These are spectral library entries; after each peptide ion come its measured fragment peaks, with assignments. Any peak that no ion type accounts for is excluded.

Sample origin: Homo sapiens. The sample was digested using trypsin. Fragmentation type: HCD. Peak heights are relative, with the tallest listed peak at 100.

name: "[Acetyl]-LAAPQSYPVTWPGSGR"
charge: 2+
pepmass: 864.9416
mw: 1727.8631
mass_to_charge: [156.102,226.120,227.140,295.141,298.176,313.152,473.248,659.329,755.384,956.498,1119.559,1206.591,1431.709]
I: [5,11,32,11,8,13,52,10,7,100,13,32,30]
ann: ["b1","int. PQ","b2","int. PQS-H2O","b3","int. PQS","y5","y6","b7-H2O","y9","y10","y11","y13"]
Match confidence: firm

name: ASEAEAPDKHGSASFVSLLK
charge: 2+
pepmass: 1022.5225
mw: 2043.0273
mass_to_charge: [129.102,130.086,147.113,159.076,201.086,242.186,260.196,270.108,272.123,288.118,341.145,341.181,359.155,373.280,412.217,460.201,460.311,470.187,488.197,541.224,559.234,559.380,660.793,669.798,734.320,743.326,778.924,792.867,827.377,836.381]
I: [61,22,72,27,55,20,98,77,39,95,34,77,84,36,21,19,100,57,76,33,37,28,22,27,41,18,33,23,63,34]
ann: ["y1-H2O","y1-NH3","y1","b2","int. EA","y2-H2O","y2","b3-H2O","int. AEA","b3","b4-H2O","int. PDK","b4","y3","int. APDK","a5","y4","b5-H2O","b5","b6-H2O","b6","y5","b14-H2O 2+","b14 2+","b15-H2O 2+","b15 2+","y15 2+","b16 2+","b17-H2O 2+","b17 2+"]
Match confidence: firm